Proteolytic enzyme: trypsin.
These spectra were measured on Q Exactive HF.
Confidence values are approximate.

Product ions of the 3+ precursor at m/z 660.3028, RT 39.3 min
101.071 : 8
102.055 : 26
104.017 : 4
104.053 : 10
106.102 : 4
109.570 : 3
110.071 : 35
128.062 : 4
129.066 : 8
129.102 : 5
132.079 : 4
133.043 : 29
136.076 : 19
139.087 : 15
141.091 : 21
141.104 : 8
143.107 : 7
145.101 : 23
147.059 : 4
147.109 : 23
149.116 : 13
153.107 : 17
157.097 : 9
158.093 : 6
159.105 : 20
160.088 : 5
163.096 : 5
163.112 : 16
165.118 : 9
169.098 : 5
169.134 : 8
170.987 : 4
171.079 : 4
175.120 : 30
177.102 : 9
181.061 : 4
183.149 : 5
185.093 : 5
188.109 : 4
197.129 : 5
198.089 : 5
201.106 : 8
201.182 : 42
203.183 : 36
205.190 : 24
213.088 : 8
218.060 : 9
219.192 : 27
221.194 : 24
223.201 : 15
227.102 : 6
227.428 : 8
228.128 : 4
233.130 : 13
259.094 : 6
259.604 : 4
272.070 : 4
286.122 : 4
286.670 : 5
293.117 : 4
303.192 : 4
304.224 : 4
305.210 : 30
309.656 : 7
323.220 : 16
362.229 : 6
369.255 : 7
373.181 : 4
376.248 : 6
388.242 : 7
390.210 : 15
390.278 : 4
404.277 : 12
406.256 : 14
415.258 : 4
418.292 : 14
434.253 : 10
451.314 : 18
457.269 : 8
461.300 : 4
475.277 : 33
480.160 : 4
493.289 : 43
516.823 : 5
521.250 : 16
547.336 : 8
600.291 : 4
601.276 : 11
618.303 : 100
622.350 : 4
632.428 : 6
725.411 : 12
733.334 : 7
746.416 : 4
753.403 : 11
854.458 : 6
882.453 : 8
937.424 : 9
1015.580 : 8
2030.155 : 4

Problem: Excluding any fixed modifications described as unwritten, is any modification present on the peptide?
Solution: Yes. To be listed: an iTRAQ 8-plex tag on the N-terminus and carbamidomethylation on C6.

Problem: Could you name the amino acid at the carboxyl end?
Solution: Arginine (R)

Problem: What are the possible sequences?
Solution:
  [iTRAQ8plex]-TSPYEC[Carbamidomethyl]GFDPMGSAR, 99%

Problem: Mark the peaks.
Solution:
- immonium E, 102.055
- immonium M, 104.053
- immonium C(cam), 133.043
- immonium Y, 136.076
- y1-NH3, 158.093
- y1, 175.120
- internal PMG, 286.122
- y6²⁺, 309.656
- y4-NH3, 373.181
- y4, 390.210
- b1, 406.256
- b2-H2O, 475.277
- b2, 493.289
- y5, 521.250
- y6-H2O, 600.291
- y6-NH3, 601.276
- y6, 618.303
- a4, 725.411
- y7, 733.334
- b4, 753.403
- a5, 854.458
- b5, 882.453
- y9, 937.424

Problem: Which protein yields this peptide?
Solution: NADH-ubiquinone oxidoreductase chain 3 (ND3, A0A023NEA8), residues 34 to 48.

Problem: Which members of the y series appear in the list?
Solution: y1, y4, y5, y6, y7 and y9.